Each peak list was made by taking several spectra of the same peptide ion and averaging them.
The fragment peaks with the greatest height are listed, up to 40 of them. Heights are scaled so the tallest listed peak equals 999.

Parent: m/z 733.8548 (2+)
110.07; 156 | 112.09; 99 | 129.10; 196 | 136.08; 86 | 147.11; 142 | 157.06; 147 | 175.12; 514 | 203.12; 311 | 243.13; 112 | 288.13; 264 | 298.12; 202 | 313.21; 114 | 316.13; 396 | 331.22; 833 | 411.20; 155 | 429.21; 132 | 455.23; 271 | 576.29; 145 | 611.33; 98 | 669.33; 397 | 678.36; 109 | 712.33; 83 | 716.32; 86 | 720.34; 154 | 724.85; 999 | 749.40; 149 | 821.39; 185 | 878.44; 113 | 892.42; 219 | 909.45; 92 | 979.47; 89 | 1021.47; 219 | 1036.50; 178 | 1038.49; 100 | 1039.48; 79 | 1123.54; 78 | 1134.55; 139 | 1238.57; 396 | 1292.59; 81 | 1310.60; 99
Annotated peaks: {"175.12": "y1", "331.22": "y2", "909.45": "y8", "455.23": "y8²⁺", "1038.49": "y9", "576.29": "y10²⁺", "669.33": "y11²⁺", "316.13": "b2", "429.21": "b3", "1021.47": "b9", "1292.59": "b11", "313.21": "y2-H2O", "720.34": "y6-NH3", "821.39": "y7-NH3", "892.42": "y8-NH3", "1134.55": "y10-NH3", "298.12": "b2-H2O", "411.20": "b3-H2O", "712.33": "b6-H2O", "288.13": "a2", "724.85": "parent-H2O²⁺", "243.13": "LE internal", "112.09": "imm(R-NH3)", "136.08": "imm(Y)", "1039.48": "y9 13C"}
Sequence: EWLEATGAYDRR
Reliability: 99%
Chemical formula: C64H95N19O21
Residues whose order the peaks leave open: A5-Y9

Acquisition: The sample was prepared from Escherichia coli. The method of fragmentation was HCD.